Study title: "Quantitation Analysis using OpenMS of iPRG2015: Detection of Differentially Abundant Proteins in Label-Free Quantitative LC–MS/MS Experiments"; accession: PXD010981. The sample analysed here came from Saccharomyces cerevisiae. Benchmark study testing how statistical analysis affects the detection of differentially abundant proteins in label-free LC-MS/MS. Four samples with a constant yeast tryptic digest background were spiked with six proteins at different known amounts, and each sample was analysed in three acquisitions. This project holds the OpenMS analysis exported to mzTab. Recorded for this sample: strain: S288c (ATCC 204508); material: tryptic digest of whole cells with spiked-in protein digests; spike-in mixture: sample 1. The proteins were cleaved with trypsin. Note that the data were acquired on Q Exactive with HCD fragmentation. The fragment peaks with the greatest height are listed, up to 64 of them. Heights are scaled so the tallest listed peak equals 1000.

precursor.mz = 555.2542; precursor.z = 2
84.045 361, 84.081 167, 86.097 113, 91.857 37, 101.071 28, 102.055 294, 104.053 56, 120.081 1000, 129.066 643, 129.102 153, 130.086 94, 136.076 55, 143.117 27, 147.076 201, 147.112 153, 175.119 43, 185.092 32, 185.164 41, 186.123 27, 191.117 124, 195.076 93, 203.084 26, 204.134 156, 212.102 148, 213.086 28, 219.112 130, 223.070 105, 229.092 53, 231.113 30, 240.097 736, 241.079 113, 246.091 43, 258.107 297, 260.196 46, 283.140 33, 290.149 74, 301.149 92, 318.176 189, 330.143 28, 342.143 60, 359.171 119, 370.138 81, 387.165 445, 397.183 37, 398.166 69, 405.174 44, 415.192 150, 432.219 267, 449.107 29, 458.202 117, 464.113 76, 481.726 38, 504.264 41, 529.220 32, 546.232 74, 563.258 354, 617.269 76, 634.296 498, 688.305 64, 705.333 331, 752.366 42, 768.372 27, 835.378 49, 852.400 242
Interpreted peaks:
y1+ +K	147.112
y2+ +G	204.134
y3+ +N	318.176
y4+ +N	432.219
y5+ +M	563.258
y6+ +A	634.296
y7+ +A	705.333
y8+ +F	852.400
b2+ +EQ	258.107
b3+ +F	405.174
y1-H2O+	129.102
y1-NH3+	130.086
y2-H2O+	186.123
y3-NH3+	301.149
y4-NH3+	415.192
y5-NH3+	546.232
y6-NH3+	617.269
y7-NH3+	688.305
y8-NH3+	835.378
b2-H2O+	240.097
b2-NH3+	241.079
b3-H2O+	387.165
b4-H2O+	458.202
a1+	102.055
int FA-CO	191.117
int AM	203.084
int FA	219.112
int NN	229.092
int MN	246.091
int FAA	290.149
immonium E-H2O	84.045
immonium K-NH3	84.081
immonium Q	101.071
immonium M	104.053
immonium F	120.081
Peptide: EQFAAMNNGK
P(correct): 0.99
Close rivals: n/a
Modifications: none; Elemental formula: C46H72N14O16S; Calculated mass: 1108.4971 Da; Mass error: -3.0 ppm; Share of listed intensity explained: 75%; Protein match: Tryptophan synthase (TRP5, P00931); Residues: 511-520